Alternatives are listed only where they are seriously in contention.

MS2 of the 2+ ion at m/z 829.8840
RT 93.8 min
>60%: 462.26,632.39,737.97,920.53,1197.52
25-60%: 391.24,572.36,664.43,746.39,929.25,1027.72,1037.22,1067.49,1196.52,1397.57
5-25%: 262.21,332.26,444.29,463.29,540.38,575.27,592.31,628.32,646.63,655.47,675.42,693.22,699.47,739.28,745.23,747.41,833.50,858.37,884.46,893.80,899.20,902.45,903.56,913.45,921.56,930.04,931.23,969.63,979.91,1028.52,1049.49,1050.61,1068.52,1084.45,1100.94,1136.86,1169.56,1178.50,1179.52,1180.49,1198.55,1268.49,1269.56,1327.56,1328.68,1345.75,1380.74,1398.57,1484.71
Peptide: ALFMEM[+15.9949]SSNGIAESR, probability 99%
Chemical formula: C68H111N19O25S2 | Calculated mass: 1657.7440 Da | Precursor error: +5.7 ppm | Explained intensity: 67% | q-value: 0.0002
Assignments: 462.26 -> y4 | 737.97 -> y13(2+) | 920.53 -> y9 | 1197.52 -> b11 | 632.39 -> y6 | 1067.49 -> y10 | 1196.52 -> y11 | 746.39 -> y7 | 391.24 -> y3 | 1397.57 -> b13 | 664.43 -> y12(2+) | 739.28 -> b6 | 1198.55 -> b11 isotope | 1179.52 -> b11-18 or y11-17 | 1327.56 -> y12 | 1084.45 -> b10 | 262.21 -> y2 | 1268.49 -> b12 | 1398.57 -> b13 isotope | 833.50 -> y8 | 575.27 -> y5 | 1068.52 -> y10 isotope | 921.56 -> y9 isotope | 1049.49 -> y10-18 | 1178.50 -> y11-18 | 902.45 -> y9-18 | 592.31 -> b5 | 332.26 -> b3 | 463.29 -> b4 | 1328.68 -> y12 isotope | 1169.56 -> a11 | 747.41 -> y7 isotope | 913.45 -> b8 | 1269.56 -> b12 isotope | 1484.71 -> b14

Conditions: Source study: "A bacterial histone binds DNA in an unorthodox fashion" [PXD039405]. Recorded for this sample: organism: Bdellovibrio bacteriovorus; material: cells; extract: sucrose gradient top fraction (soluble cytosolic proteins); method: LTQ Orbitrap Velos, CID, 120 min stepped gradient. The digestion used trypsin. Fragmented using CID. The fragment scans are low resolution (about ±0.5 m/z).